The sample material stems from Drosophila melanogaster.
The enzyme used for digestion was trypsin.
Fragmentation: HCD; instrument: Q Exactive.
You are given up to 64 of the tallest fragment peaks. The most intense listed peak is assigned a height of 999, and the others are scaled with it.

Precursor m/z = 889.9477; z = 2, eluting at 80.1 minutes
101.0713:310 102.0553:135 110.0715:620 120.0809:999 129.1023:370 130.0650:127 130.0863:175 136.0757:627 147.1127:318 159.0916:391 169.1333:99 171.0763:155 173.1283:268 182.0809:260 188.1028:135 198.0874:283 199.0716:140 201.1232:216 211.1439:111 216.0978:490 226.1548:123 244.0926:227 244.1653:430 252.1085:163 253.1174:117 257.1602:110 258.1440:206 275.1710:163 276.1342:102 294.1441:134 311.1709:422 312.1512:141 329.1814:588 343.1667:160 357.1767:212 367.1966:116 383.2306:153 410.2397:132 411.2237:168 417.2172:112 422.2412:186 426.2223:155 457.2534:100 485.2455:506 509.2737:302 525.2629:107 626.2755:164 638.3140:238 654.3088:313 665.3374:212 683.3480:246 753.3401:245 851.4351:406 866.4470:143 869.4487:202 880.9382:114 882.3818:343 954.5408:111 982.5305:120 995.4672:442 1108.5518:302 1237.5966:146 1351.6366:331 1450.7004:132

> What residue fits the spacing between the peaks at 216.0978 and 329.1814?
Gap of 113.0836 observed, consistent with residue mass 113.0841 for leucine or isoleucine (L/I).

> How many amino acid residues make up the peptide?
Residue count: 15.

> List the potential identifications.
- QSLVNELLEDESFQK	confident

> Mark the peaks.
147.1127 = y1; 275.1710 = y2; 422.2412 = y3; 509.2737 = y4; 638.3140 = y5; 753.3401 = y6; 882.3818 = y7; 995.4672 = y8; 1108.5518 = y9; 1237.5966 = y10; 1351.6366 = y11; 1450.7004 = y12; 216.0978 = b2; 329.1814 = b3; 129.1023 = y1-H2O; 130.0863 = y1-NH3; 257.1602 = y2-H2O; 258.1440 = y2-NH3; 198.0874 = b2-H2O; 199.0716 = b2-NH3; 311.1709 = b3-H2O; 312.1512 = b3-NH3; 410.2397 = b4-H2O; 411.2237 = b4-NH3; 525.2629 = b5-NH3; 654.3088 = b6-NH3; 101.0713 = a1; 188.1028 = a2; 880.9382 = precursor-H2O++; 173.1283 = int(SL-CO); 201.1232 = int(SL); 244.0926 = int(NE); 276.1342 = int(FQ); 357.1767 = int(NEL); 102.0553 = immonium E; 120.0809 = immonium F

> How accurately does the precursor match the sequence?
+4.2 ppm, based on a calculated m/z of 889.9440.